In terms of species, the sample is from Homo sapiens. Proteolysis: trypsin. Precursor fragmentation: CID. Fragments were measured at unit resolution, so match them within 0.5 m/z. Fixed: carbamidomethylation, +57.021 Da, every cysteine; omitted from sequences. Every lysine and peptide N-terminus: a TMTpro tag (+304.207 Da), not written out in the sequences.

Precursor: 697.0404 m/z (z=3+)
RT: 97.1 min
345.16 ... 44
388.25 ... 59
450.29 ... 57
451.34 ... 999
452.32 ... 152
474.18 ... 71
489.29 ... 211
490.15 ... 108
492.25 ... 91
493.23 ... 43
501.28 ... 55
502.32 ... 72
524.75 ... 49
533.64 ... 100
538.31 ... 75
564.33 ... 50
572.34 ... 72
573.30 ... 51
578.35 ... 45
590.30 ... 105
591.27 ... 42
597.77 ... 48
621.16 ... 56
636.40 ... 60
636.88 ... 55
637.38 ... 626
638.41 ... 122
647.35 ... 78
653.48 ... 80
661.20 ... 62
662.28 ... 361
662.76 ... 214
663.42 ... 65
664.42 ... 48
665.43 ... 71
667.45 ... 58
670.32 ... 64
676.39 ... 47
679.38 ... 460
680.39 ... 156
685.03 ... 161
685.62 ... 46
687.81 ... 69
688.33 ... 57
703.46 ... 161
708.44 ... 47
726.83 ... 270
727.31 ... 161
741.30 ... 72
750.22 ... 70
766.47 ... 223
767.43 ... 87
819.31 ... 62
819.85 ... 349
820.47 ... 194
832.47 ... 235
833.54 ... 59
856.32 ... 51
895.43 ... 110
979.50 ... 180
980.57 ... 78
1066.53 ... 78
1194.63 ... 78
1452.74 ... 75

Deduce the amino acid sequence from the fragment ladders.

The precursor ion (m/z 697.0404, charge 3+) has a neutral mass of 2088.099 Da.

Start at 19.018 (water plus a proton) and follow the y series from the C-terminus:
y1 451.34: +432.32 = K(+304.21)
y2 637.38: +186.04 = W
y3 766.47: +129.09 = E
y4 895.43: +128.96 = E
Last y -> MH+ (whole peptide): 1193.68 = an unassigned stretch

Start at 1.007 (a proton) and follow the b series from the N-terminus:
b? 590.30: +589.29 = a gap (could be E + R, or V + W, after taking off the terminal +304.21, in either order)
b? 703.46: +113.16 = L/I
b? 832.47: +129.01 = E
b? 979.50: +147.03 = F
b? 1066.53: +87.03 = S
b? 1194.63: +128.10 = Q
b? 1452.74: +258.11 = a mass that would fit E + E
From the last b ion to the whole peptide (MH+ - H2O): 618.36 = a gap (could be K(+304.21) + W, in either order)

What the steps support is {589.29}LEFSQEEWK; they leave the rest open. Read L as L or I.

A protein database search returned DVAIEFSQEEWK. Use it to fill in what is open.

Gap 589.29 -> [TMTpro]-DVA (589.340)
Calculated mass 2088.102 Da; observed 2088.099 Da.

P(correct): 99%
Peaks accounted for: y1 451.34, y1 iso1 452.32, b2-H2O 501.28, b7-H2O++ 524.75, b7++ 533.64, b3-H2O 572.34, b3 590.30, b3 iso1 591.27, b8++ 597.77, y2 637.38, y2 iso1 638.41, b9-H2O++ 653.48, b9++ 662.28, y8-H2O++ 685.03, b4 703.46, b10++ 726.83, y3 766.47, y3 iso1 767.43, b11++ 819.85, b5 832.47, b5 iso1 833.54, y4 895.43, b6 979.50, b6 iso1 980.57, b7 1066.53, b8 1194.63, b10 1452.74